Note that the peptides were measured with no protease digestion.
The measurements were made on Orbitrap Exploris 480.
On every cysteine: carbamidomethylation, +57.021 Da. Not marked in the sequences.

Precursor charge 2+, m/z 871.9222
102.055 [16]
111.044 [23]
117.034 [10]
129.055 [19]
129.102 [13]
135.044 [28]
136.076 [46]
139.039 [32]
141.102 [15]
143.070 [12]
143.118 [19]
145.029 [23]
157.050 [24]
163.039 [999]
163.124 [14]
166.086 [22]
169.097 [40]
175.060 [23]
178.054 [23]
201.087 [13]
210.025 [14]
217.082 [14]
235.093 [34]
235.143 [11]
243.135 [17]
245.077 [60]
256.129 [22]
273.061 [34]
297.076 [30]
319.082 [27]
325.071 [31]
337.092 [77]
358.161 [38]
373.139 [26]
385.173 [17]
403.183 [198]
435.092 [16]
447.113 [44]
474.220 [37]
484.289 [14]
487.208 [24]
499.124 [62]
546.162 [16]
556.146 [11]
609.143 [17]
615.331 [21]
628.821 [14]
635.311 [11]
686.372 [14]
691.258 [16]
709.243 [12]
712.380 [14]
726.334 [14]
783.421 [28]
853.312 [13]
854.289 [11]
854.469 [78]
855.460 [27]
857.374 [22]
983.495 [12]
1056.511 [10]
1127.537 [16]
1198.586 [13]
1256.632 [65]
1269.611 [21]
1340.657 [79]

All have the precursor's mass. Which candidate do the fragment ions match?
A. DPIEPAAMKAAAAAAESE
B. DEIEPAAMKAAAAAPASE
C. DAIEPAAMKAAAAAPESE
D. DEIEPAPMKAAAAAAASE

DEIEPAAMKAAAAAPASE, option B. In terms of matched b and y ions, the counts are 1 for A, 16 for B, 1 for C and 6 for D.

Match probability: 0.99
Interpreted peaks: 102.06 is E immonium, 217.08 is a2+, 235.09 is y2+, 245.08 is b2+, 256.13 is internal PAS, 358.16 is b3+, 385.17 is y4-H2O+, 403.18 is y4+, 474.22 is y5+, 487.21 is b4+, 628.82 is y14++, 635.31 is b13++, 726.33 is b7+, 857.37 is b8+, 1056.51 is b10+, 1127.54 is b11+, 1198.59 is b12+, 1256.63 is y14+, 1269.61 is b13+, 1340.66 is b14+